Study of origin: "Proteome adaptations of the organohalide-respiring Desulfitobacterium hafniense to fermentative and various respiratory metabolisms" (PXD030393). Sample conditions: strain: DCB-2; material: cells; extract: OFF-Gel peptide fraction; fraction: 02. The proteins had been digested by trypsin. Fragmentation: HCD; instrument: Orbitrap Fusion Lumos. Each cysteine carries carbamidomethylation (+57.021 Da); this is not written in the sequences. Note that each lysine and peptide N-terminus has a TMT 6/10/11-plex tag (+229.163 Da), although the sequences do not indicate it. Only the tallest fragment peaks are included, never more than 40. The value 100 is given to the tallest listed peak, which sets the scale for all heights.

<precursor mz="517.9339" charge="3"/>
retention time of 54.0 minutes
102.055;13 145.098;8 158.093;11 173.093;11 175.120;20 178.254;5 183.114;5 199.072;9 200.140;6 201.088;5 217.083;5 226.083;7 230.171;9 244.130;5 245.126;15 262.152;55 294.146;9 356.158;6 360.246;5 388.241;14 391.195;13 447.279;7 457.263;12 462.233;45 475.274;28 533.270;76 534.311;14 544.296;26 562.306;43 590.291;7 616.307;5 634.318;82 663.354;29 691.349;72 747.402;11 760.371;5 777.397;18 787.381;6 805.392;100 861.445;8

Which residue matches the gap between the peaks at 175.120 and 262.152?
The gap equals 87.032 and corresponds to serine (S), which has a residue mass of 87.032.

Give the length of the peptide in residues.
13 amino acid residues.

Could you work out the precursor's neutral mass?
Computed: 1550.780 Da. Method: (m/z − 1.00728) × 3.

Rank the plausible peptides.
GTSSENLTAAESR
How sure: 0.99

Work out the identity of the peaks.
102.055 imm. E, 145.098 int(TA-28), 158.093 y1-17, 173.093 int(TA), 175.120 y1, 199.072 int(SE-18), 201.088 int(AE), 217.083 int(SE), 230.171 tag ion, 244.130 int(TAA), 245.126 y2-17, 262.152 y2, 360.246 a2, 388.241 b2, 391.195 y3, 447.279 a3, 457.263 b3-18, 462.233 y4, 475.274 b3, 533.270 y5, 534.311 a4, 544.296 b4-18, 562.306 b4, 616.307 y6-18, 634.318 y6, 663.354 a5, 691.349 b5, 747.402 y7, 777.397 a6, 787.381 b6-18, 805.392 b6, 861.445 y8

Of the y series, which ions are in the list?
y1, y2, y3, y4, y5, y6, y7 and y8.